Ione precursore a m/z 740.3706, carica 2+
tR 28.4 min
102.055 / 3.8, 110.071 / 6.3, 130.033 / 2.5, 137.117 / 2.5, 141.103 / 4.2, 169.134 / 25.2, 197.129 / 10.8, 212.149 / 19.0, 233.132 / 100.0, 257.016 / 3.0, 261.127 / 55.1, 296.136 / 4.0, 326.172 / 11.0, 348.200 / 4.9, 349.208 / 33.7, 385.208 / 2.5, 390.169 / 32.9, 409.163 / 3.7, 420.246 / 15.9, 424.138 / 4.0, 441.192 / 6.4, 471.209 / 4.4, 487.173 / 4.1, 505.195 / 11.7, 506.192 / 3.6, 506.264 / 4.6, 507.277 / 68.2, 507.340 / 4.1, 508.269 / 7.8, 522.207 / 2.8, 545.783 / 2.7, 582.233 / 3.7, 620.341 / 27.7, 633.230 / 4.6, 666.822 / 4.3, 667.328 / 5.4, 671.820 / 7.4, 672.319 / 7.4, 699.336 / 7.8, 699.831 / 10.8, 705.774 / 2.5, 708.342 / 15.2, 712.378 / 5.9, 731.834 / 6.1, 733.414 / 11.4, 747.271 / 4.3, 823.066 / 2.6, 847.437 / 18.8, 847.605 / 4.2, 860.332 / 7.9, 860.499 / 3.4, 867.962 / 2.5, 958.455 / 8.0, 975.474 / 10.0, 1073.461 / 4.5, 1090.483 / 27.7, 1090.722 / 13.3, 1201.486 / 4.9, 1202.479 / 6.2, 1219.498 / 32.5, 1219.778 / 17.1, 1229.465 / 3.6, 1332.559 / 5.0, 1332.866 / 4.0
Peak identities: 212.149 (y2), 349.208 (y3), 420.246 (y4), 507.277 (y5), 545.783 (y10 2+), 261.127 (b2), 390.169 (b3), 505.195 (b4), 137.117 (y1-H2O), 197.129 (b2-CH4SO), 326.172 (b3-CH4SO), 441.192 (b4-CH4SO), 233.132 (a2), 296.136 (internal SAH), 487.173 (internal EDQN), 102.055 (imm(E)), 110.071 (imm(H)), 506.192 (b4 isotope)
Peptide matches:
#1 M(ox)LEDQNLISAHGK(+8) (confidence 99%)
PTMs: oxidation on M1 and a heavy SILAC label on K13; Formula: C55[13C]6H102N16[15N]2O22S; Theoretical neutral mass: 1478.7279 Da; Share of listed intensity explained: 51%; Bond coverage: 7 of 12; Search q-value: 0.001; Protein match: cAMP-activated global transcriptional regulator CRP (crp, P0ACK0); Protein positions: 190-202

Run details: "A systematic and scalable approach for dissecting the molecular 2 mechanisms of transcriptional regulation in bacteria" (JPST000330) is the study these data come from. Species of origin: Escherichia coli. The protease here was trypsin. Spectra were acquired by HCD fragmentation; the instrument was LTQ Orbitrap Elite.